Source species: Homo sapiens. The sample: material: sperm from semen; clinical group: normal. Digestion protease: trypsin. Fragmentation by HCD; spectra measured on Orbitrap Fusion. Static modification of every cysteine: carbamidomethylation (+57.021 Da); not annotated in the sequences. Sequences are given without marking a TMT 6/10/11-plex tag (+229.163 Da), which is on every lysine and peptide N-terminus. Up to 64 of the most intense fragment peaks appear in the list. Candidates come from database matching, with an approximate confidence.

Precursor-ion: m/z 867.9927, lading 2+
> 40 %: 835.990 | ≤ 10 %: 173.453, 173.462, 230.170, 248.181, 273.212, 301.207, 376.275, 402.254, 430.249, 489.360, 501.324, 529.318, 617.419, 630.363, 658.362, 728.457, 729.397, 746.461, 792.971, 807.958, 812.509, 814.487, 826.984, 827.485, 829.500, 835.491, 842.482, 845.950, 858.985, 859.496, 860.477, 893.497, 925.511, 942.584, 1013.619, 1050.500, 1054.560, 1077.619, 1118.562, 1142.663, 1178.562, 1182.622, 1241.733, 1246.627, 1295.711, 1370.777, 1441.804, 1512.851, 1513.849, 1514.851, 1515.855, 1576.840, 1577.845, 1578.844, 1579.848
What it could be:
  AEVEAIM[Oxidation]EQLK (prob. 99%)
Chemical formula: C70[13C]8H133N15[15N]2O24S | Calculated monoisotopic mass: 1733.9639 Da | Mass error: +4.0 ppm | Bonds covered: 10 of 10 | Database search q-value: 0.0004 | From protein: Outer dense fiber protein 2 (ODF2, Q5BJF6) | Organism: Homo sapiens
Annotation:
- tag ion, 230.170
- a1, 273.212
- b1, 301.207
- y1, 376.275
- a2, 402.254
- b2, 430.249
- y2, 489.360
- a3, 501.324
- b3, 529.318
- y3, 617.419
- a4, 630.363
- b4, 658.362
- y4-H2O, 728.457
- b5, 729.397
- y4, 746.461
- a6, 814.487
- y5-CH4SO, 829.500
- p-CH4SO++, 835.990
- b6, 842.482
- p-H2O++, 858.985
- y5, 893.497
- y6-CH4SO, 942.584
- y7-CH4SO, 1013.619
- b8-CH4SO, 1054.560
- y7, 1077.619
- b8, 1118.562
- y8-CH4SO, 1142.663
- b9-CH4SO, 1182.622
- y9-CH4SO, 1241.733
- b9, 1246.627
- b10-CH4SO, 1295.711
- y10-CH4SO, 1370.777